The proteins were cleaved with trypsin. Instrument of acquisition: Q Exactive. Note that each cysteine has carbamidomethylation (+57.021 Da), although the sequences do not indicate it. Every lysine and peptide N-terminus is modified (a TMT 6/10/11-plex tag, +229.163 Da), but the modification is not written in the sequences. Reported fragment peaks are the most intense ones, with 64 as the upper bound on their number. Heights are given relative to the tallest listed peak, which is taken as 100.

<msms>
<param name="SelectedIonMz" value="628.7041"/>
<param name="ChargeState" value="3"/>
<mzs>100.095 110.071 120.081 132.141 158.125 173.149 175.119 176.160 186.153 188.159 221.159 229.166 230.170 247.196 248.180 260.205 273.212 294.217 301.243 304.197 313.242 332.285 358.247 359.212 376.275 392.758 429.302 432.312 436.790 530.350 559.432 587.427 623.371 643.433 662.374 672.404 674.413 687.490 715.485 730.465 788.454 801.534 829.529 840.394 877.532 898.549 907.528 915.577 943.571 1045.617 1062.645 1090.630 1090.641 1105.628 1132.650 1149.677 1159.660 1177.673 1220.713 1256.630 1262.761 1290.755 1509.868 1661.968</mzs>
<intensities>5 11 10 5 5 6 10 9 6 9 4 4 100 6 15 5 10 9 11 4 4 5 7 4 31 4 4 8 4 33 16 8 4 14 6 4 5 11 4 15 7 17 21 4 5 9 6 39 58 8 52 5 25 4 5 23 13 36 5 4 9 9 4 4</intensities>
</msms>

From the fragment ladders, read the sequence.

The precursor at m/z 628.7041, charge 3+, has a neutral mass of 1883.090 Da.

Take a proton (1.007) as the start and read the b series from the N-terminus:
b1 587.427: +586.420 = K(+229.16) with the terminal +229.16
b2 715.485: +128.058 = Q
b3 829.529: +114.044 = N
b4 943.571: +114.042 = N
b5 1090.641: +147.070 = F
b6 1177.673: +87.032 = S
b7 1290.755: +113.082 = L/I
From the final b ion to the whole peptide (MH+ minus water): 575.33 = residues not identified by this step

From these steps alone: KQNNFSL<575.33>. Any L could be I.

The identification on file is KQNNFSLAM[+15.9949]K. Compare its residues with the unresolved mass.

575.33: AM[+15.9949]K[+229.1629], 575.330 by calculation
The whole peptide comes to 1883.091 Da, against 1883.090 measured.

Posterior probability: 99%
Peak annotations: [(120.081, "imm F"), (230.170, "whole tag"), (294.217, "b1^2"), (358.247, "b2^2"), (376.275, "y1"), (530.350, "y3-64"), (559.432, "a1"), (587.427, "b1"), (643.433, "y4-64"), (687.490, "a2"), (715.485, "b2"), (730.465, "y5-64"), (801.534, "a3"), (829.529, "b3"), (877.532, "y6-64"), (915.577, "a4"), (943.571, "b4"), (1062.645, "a5"), (1090.641, "b5"), (1149.677, "a6"), (1159.660, "b6-18"), (1177.673, "b6"), (1262.761, "a7"), (1290.755, "b7")]